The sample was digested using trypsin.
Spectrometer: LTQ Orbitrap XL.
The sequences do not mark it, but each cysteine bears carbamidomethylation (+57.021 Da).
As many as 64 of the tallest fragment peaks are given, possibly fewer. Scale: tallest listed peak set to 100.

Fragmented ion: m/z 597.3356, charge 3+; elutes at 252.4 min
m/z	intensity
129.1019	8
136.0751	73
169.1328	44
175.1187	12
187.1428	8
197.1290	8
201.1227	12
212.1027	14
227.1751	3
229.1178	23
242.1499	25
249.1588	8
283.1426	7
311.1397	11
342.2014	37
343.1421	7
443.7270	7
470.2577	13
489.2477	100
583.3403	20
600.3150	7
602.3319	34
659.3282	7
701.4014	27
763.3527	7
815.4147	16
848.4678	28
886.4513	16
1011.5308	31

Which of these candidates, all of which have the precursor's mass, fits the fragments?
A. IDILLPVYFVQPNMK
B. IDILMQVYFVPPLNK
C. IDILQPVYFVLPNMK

The peptide is IDILQPVYFVLPNMK (C). Counting the matched b and y ions gives 3 for A, 2 for B and 8 for C.

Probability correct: 99%
Peak annotations: 129.1019 = y1-H2O; 136.0751 = Imm-Y; 169.1328 = int PV-CO; 197.1290 = int PV; 201.1227 = a2; 212.1027 = int PN; 227.1751 = int IL; 229.1178 = b2; 242.1499 = int LQ; 283.1426 = int YF-CO; 311.1397 = int YF; 342.2014 = b3; 343.1421 = int PNM; 470.2577 = int DILQ; 489.2477 = y4; 583.3403 = b5; 602.3319 = y5; 701.4014 = y6; 848.4678 = y7; 1011.5308 = y8